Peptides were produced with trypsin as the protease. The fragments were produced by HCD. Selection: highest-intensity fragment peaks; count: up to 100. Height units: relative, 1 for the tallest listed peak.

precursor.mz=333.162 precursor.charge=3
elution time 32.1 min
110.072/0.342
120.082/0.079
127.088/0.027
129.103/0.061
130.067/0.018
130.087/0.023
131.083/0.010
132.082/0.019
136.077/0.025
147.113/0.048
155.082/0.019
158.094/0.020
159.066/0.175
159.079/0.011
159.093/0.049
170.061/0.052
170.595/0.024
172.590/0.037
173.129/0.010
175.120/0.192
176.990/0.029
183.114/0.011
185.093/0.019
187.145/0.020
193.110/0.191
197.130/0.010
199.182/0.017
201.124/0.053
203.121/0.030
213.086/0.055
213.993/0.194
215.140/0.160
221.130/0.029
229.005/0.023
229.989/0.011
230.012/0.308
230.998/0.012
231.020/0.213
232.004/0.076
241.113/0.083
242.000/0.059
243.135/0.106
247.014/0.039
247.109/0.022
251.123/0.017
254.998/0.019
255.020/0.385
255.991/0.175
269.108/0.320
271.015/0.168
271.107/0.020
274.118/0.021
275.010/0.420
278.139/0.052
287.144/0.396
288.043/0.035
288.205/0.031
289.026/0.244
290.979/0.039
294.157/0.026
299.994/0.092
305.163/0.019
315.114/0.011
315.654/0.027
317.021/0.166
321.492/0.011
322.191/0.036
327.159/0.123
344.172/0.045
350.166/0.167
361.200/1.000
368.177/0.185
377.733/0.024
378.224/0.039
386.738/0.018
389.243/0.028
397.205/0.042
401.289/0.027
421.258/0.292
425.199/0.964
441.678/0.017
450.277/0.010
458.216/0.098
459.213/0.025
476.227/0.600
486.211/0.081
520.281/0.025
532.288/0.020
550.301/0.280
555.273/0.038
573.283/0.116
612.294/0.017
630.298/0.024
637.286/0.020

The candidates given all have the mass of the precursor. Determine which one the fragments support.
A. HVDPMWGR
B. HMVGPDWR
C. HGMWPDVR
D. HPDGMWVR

Choice B (HMVGPDWR).

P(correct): 99%
Identified fragments: 361.200 y2; 425.199 b4; 476.227 y3; 287.144 y4++; 110.072 H immonium; 269.108 b2; 175.120 y1; 368.177 b3; 350.166 b3-H2O; 327.159 prec-H2O+++; 573.283 y4; 458.216 y3-H2O; 241.113 a2; 213.086 int(PD); 278.139 y4-H2O++; 159.093 W immonium; 344.172 y2-NH3; 397.205 a4; 555.273 y4-H2O; 172.590 y2-NH3++; 127.088 int(GP-CO); 315.654 y5++; 630.298 y5; 158.094 y1-NH3; 155.082 int(GP); 185.093 int(PD-CO); 612.294 y5-H2O